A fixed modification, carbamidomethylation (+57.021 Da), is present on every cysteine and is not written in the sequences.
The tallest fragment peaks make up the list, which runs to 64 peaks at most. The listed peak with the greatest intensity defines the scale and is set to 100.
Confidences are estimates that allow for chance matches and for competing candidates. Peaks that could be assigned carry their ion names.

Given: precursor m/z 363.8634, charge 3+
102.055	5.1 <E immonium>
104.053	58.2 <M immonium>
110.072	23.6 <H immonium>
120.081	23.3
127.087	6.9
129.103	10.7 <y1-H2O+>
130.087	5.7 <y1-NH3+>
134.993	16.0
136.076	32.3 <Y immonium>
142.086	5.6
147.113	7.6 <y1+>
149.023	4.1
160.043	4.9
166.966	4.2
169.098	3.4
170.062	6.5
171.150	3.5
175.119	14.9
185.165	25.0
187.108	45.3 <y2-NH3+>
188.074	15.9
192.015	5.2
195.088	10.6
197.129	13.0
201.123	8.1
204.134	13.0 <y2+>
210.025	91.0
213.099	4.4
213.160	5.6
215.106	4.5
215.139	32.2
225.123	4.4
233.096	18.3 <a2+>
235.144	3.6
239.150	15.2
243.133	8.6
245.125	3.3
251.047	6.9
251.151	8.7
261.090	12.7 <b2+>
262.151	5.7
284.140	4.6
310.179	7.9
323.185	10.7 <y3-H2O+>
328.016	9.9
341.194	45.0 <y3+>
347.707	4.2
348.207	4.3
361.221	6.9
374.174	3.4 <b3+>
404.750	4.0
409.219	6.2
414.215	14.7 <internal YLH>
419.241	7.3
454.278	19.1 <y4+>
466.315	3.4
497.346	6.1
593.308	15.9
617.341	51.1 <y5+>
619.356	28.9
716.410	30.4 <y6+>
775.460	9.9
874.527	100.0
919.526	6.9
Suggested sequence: MELVYLHGK - secure
Modified residues: none
Molecular formula: C50H80N12O13S
Calculated mass: 1088.5689 Da
Explained intensity: 41%
Bond coverage: 7 of 8
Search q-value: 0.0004
Protein match: Paraflagellar rod component (Tb08.29O9.260, Q580G8)
Protein positions: 317-325
Species: Trypanosoma brucei
Observed mass: 1088.568 Da
Order taken from the database: M1-E2

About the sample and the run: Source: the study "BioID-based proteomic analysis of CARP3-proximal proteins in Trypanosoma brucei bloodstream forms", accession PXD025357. The sample derives from Trypanosoma brucei. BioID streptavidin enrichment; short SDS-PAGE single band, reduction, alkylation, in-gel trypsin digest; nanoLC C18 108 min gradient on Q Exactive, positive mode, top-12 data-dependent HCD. The sample: material: cells; time: bloodstream form. Peptides were produced with trypsin as the protease. Instrument for these spectra: Q Exactive. Multiply charged fragments may be listed at their singly charged m/z, since the data were charge-deconvoluted.